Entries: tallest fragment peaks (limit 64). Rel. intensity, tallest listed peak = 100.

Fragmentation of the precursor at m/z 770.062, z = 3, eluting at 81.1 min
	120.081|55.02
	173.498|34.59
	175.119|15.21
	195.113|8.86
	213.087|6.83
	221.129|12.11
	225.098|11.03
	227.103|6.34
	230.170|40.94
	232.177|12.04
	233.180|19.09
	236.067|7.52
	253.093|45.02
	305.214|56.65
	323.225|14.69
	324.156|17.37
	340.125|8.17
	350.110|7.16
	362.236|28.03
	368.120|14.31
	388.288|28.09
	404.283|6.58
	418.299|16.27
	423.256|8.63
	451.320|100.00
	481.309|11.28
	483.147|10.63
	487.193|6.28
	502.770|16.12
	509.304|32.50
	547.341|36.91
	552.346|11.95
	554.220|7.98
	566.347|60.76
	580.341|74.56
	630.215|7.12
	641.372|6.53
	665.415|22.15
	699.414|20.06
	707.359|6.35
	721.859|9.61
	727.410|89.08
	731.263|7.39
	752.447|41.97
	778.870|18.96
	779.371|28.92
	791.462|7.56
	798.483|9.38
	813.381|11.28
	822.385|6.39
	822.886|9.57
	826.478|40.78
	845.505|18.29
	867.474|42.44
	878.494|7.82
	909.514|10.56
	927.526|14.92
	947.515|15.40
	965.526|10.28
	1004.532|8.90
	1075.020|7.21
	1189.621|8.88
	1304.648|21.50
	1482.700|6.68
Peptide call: [TMTpro]-GFAFVTFDDHDSVDK[TMTpro] (99%)
Mods: a TMTpro tag on the N-terminus and a TMTpro tag on K15
Elemental formula: C93[13C]14H156N20[15N]4O32
Precursor neutral mass: 2307.164 Da
Peak annotations: 451.320 y1, 727.410 b4, 580.341 b3, 566.347 y2, 305.214 intact tag, 120.081 imm F, 253.093 DH internal, 867.474 y5, 752.447 y4, 826.478 b5, 509.304 b2, 779.371 b11^2+ isotope, 362.236 b1, 665.415 y3, 1304.648 b9, 699.414 a4, 778.870 b11^2+, 502.770 y6^2+, 927.526 b6, 368.120 DDH internal, 552.346 a3, 481.309 a2, 813.381 b12-18^2+, 225.098 DH-28 internal, 483.147 DDHD internal, 909.514 b6-18, 822.886 b12^2+ isotope, 798.483 a5, 1004.532 y6, 1189.621 b8, 340.125 HDS internal, 1482.700 y10, 822.385 b12^2+

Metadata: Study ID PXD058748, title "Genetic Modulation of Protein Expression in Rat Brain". This sample is of Rattus norvegicus origin. Sample details: material: whole brain. Protein digestion was performed with trypsin. Fragmentation was carried out by HCD, with Orbitrap Fusion as the instrument.